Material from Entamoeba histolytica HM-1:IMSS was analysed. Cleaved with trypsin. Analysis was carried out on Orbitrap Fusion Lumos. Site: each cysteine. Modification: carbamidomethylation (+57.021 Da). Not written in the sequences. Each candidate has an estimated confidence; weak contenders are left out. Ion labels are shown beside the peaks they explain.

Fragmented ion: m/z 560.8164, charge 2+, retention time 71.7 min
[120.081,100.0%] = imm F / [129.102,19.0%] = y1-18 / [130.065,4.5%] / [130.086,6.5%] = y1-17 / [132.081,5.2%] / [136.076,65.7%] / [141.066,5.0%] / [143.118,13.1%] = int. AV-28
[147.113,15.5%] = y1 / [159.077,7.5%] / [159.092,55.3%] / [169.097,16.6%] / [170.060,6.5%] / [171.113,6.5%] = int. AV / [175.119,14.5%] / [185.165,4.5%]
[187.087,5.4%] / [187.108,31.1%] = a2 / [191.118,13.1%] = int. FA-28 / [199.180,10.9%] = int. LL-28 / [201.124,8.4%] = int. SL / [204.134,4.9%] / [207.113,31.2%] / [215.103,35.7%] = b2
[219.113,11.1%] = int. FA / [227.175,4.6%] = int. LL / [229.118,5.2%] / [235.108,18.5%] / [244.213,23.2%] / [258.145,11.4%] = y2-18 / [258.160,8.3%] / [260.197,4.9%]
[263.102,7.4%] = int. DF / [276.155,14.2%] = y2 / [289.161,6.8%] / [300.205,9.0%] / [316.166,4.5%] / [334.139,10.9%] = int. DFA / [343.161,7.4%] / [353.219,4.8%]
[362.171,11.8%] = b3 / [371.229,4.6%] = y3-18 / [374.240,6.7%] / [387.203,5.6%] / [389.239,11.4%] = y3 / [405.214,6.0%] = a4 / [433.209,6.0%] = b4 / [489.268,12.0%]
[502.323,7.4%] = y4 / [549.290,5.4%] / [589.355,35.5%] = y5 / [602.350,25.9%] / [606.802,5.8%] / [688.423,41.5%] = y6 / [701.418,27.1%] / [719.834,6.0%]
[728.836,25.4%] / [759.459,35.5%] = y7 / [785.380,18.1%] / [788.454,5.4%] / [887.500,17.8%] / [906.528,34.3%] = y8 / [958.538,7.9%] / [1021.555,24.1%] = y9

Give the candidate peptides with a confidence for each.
{"VDFAVSLLEK": 0.99}
Likely also present: YAWVLDNLK [z=2] - b2 235.108, y2 260.197, y3 374.240, y4 489.268, y5 602.350, y6 701.418, y7 887.500, y8 958.538